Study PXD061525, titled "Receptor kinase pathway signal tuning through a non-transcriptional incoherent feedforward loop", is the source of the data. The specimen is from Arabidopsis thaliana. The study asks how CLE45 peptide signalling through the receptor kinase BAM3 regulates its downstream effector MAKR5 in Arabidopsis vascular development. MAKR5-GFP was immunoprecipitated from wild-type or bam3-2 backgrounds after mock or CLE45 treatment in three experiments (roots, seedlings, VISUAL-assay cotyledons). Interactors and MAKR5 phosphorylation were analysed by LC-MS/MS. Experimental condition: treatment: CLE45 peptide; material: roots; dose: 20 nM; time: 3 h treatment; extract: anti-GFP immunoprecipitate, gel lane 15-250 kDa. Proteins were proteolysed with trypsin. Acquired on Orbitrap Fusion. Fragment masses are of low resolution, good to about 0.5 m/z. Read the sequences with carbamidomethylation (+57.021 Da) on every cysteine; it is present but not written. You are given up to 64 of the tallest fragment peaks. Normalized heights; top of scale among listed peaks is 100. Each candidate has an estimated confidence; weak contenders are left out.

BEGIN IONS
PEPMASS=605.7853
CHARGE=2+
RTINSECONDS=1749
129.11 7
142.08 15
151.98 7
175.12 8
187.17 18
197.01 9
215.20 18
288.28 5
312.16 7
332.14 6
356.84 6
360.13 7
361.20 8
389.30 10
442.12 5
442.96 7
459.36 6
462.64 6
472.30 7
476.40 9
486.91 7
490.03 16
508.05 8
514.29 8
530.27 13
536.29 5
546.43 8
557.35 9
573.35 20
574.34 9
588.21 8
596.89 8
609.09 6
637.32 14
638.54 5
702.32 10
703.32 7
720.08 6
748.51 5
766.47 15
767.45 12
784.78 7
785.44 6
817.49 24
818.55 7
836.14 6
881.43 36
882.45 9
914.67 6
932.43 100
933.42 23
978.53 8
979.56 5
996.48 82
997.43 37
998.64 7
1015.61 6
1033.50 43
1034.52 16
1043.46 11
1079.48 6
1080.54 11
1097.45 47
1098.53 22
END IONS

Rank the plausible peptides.
LTDDEM[Oxidation]TTIR (very high, 99%)

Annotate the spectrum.
* 175.12 = y(1)
* 187.17 = a(2)
* 197.01 = b(2)-H2O
* 215.20 = b(2)
* 288.28 = y(2)
* 312.16 = b(3)-H2O
* 389.30 = y(3)
* 472.30 = y(4)-H2O
* 596.89 = precursor-H2O++
* 637.32 = y(5)
* 748.51 = y(6)-H2O
* 766.47 = y(6)
* 881.43 = y(7)
* 882.45 = y(7) isotope
* 978.53 = y(8)-H2O
* 979.56 = y(8)-H2O isotope
* 996.48 = y(8)
* 997.43 = y(8) isotope
* 1079.48 = y(9)-H2O
* 1080.54 = y(9)-NH3
* 1097.45 = y(9)
* 1098.53 = y(9) isotope